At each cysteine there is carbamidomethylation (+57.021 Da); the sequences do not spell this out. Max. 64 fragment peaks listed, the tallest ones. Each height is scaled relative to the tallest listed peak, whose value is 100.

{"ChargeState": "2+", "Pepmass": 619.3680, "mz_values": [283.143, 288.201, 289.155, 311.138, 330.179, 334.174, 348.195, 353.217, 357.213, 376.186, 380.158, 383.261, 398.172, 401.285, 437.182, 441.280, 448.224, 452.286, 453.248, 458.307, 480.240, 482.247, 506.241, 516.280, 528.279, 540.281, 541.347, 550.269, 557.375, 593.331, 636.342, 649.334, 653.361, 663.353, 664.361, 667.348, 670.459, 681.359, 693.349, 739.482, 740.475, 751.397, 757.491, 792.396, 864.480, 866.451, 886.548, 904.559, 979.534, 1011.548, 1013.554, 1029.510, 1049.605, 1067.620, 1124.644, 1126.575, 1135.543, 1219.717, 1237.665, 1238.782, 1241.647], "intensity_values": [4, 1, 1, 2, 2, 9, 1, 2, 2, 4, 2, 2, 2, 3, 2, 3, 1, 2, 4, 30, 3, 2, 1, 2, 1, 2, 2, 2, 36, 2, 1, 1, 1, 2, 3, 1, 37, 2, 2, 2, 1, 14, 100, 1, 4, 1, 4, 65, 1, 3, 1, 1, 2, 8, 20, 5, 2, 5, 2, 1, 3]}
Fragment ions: y2+ at 288.201; y3+ at 401.285; y4+ at 458.307; y5+ at 557.375; y6+ at 670.459; y7+ at 757.491; y8+ at 904.559; y9+ at 1067.620; y10+ at 1124.644; b3+ at 334.174; b6+ at 681.359; y4-NH3+ at 441.280; y7-H2O+ at 739.482; y8-H2O+ at 886.548; y9-H2O+ at 1049.605; b5-H2O+ at 550.269; b6-H2O+ at 663.353; a6+ at 653.361; int(YF-CO) at 283.143; int(YF) at 311.138; int(SLVG) at 357.213; int(YFS-H2O) at 380.158; int(LVGL) at 383.261; int(YFS) at 398.172
Proposed peptide: LGYFSLVGLLR
Probability: 99%
Mods: none
Formula: C60H96N14O14
Calculated monoisotopic mass: 1236.7230 Da
Precursor mass error: -1.3 ppm
Explained intensity: 79%
Cleavages seen: 9 of 10
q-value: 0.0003
Protein: Eukaryotic translation initiation factor 3 subunit L (Eif3l, Q8QZY1)
Taxon: Mus musculus
Specificity: one end was not made by the enzyme
Order not fixed by the main ion series: L10-R11

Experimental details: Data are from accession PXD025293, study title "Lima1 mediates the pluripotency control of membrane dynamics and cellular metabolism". Source species: Mus musculus. The sample: treatment: proximity-dependent biotinylation of Lima1 interactors; extract: anti-biotin antibody enrichment of biotinylated peptides. Protein digestion was performed with trypsin. The instrument was timsTOF Pro. Charge deconvolution was applied to those fragments whose charge was readable.